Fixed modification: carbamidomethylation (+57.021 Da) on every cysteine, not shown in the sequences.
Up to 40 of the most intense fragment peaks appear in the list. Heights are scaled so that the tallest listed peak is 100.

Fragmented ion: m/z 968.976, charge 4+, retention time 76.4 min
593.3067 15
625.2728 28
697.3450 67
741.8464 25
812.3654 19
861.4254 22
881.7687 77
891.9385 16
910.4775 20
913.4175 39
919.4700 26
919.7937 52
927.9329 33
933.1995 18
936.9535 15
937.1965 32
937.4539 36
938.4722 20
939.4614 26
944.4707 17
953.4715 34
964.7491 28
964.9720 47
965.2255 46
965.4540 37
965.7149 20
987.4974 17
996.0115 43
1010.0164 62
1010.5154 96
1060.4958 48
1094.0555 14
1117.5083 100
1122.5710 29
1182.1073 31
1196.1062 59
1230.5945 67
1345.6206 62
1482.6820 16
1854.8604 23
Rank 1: [Gln->pyro-Glu]-QLPRDAMGRPFIQNNPSIPAGFHDLGFTDFSCRK, fairly high
Elemental formula: C172H258N50O49S2
Calculated mass: 3871.8675 Da
Explained intensity: 69%
Protein match: Ras-responsive element-binding protein 1 (RREB1, Q92766)
Position in protein: 260-293
Precursor neutral mass: 3871.875 Da
Residues whose order the peaks leave open: Q1-D5, A6-N15, P16-S17, P19-A20, F30-K34
Explained peaks:
* 697.3450 = y5
* 812.3654 = y6
* 913.4175 = y7
* 1060.4958 = y8
* 1117.5083 = y9
* 1230.5945 = y10
* 1345.6206 = y11
* 1482.6820 = y12
* 741.8464 = y12^2
* 1854.8604 = y16
* 927.9329 = y16^2
* 593.3067 = b5
* 861.4254 = b15^2
* 953.4715 = b17^2
* 1010.0164 = b18^2
* 1094.0555 = b20^2
* 1122.5710 = b21^2
* 1196.1062 = b22^2
* 881.7687 = b24^3
* 919.4700 = b25^3
* 938.4722 = b26^3
* 987.4974 = b27^3
* 944.4707 = b17-18^2
* 625.2728 = PAGFHD internal
* 1010.5154 = b18^2+i

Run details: Taxon: Homo sapiens. Proteins were digested with trypsin. Fragmentation = HCD.